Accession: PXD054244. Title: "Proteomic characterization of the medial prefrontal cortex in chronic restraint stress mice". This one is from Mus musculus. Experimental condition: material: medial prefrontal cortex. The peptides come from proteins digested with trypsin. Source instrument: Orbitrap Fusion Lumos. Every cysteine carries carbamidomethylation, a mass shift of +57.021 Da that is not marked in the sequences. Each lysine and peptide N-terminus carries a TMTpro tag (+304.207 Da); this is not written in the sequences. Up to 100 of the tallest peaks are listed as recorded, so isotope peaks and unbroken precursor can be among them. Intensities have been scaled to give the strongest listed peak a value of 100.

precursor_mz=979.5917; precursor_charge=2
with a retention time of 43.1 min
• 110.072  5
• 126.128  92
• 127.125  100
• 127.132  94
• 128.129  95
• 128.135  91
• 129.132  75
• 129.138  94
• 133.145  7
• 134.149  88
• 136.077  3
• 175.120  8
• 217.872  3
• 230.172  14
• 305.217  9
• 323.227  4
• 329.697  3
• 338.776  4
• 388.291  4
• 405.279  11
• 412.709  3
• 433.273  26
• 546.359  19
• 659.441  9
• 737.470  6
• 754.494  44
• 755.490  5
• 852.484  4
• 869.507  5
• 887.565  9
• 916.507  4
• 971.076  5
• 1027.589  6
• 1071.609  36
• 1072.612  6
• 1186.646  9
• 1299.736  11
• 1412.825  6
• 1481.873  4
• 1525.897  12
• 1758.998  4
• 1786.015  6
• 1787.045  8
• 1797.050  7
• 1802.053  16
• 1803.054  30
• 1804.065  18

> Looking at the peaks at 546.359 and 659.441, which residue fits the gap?
That is a gap of 113.082, so it matches leucine or isoleucine (L/I) (residue mass 113.084).

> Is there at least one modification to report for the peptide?
No modifications to list.

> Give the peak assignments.
mz,ion
126.128,reporter ion
127.125,reporter ion
127.132,reporter ion
128.129,reporter ion
128.135,reporter ion
129.132,reporter ion
129.138,reporter ion
133.145,reporter ion
134.149,reporter ion
175.120,y1
305.217,cleaved tag
405.279,a1
433.273,b1
546.359,b2
659.441,b3
737.470,y3-NH3
754.494,y3
852.484,y4-NH3
869.507,y4
887.565,b5
971.076,p-NH3^2
1071.609,y6
1072.612,y6 M+1
1186.646,y7
1299.736,y8
1412.825,y9
1525.897,y10

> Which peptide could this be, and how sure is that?
  QLLLDTTDKFR - good

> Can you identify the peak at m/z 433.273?
m/z 433.273 is due to b1, that is, the first residue (Q), charge 1+.